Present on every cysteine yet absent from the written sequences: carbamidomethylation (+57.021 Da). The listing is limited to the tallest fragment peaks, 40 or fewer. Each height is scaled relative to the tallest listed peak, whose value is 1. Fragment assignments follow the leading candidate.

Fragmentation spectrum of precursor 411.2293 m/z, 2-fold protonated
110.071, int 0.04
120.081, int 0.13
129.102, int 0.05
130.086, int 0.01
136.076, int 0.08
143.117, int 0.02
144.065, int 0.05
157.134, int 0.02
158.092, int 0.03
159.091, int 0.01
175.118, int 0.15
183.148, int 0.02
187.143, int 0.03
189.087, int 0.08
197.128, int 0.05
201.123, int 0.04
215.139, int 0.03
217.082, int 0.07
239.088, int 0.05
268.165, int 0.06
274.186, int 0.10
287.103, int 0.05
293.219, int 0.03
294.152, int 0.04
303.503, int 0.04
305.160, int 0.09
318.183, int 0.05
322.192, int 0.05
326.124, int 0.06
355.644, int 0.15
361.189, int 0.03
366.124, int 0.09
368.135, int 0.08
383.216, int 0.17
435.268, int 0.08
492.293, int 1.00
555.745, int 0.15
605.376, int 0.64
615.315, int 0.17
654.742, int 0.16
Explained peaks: 175.118 -> y1 +R; 322.192 -> y2 +F; 435.268 -> y3 +I; 492.293 -> y4 +G; 605.376 -> y5 +L; 217.082 -> b2 +DT; 158.092 -> y1-17; 305.160 -> y2-17; 189.087 -> a2; 187.143 -> internal TL-28; 197.128 -> internal TL-18; 215.139 -> internal TL; 318.183 -> internal GIF; 120.081 -> F immonium
Leading candidate: DTLGIFR
How sure: near certain, 99%
Alternatives: none found
Elemental formula: C37H60N10O11; Precursor error: -0.3 ppm; Backbone bonds with an ion: 5 of 6; Source protein: serine--tRNA ligase (CHLRE_03g189400v5, A8IRT6); Position in protein: 281-287; Species: Chlamydomonas reinhardtii; Precursor neutral mass: 820.444 Da; Order not fixed by the main ion series: D1-T2

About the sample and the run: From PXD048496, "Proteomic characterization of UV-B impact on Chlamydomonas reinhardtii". organism=Chlamydomonas reinhardtii. The sample: material: cells, membrane-enriched pellet; treatment: control (UV-B blocked); time: 16 h; medium: High Salt Medium. The peptides result from digestion with trypsin. Source instrument: Q Exactive HF.